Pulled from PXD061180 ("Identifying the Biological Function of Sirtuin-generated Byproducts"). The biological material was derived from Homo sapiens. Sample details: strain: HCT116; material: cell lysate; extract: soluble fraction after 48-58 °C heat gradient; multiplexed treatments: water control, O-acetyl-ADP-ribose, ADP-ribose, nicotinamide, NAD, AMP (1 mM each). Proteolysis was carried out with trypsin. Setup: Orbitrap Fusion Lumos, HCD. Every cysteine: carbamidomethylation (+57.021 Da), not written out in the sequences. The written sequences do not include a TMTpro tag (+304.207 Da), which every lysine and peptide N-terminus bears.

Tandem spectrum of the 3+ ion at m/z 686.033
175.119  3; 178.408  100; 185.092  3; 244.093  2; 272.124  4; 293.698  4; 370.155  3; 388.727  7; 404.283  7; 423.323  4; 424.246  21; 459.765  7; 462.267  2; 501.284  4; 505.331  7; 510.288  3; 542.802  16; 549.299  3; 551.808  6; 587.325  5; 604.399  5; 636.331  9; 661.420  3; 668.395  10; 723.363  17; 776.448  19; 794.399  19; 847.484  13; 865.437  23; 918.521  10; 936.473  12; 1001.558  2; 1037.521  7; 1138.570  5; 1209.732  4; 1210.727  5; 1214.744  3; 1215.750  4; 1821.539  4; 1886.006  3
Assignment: VTVGDAATTAAASSSSVTR - 99%
Molecular formula: C78[13C]7H147N23[15N]2O33; Monoisotopic mass: 2055.0769 Da; Intensity explained: 44%; Bond coverage: 16 of 18; Protein match: Zinc finger and BTB domain-containing protein 21 (ZBTB21, Q9ULJ3); Taxon: Homo sapiens; Order taken from the database: S16-T18
Explained peaks:
- y_1, 175.12
- y_4, 462.27
- y_5, 549.30
- y_6, 636.33
- y_7, 723.36
- y_8, 794.40
- y_9, 865.44
- y_10, 936.47
- y_11, 1037.52
- y_12, 1138.57
- b_1, 404.28
- b_2, 505.33
- b_3, 604.40
- b_4, 661.42
- b_5, 776.45
- b_6, 847.48
- b_7, 918.52
- b_8-H2O, 1001.56
- internal GDA, 244.09
- internal VGD, 272.12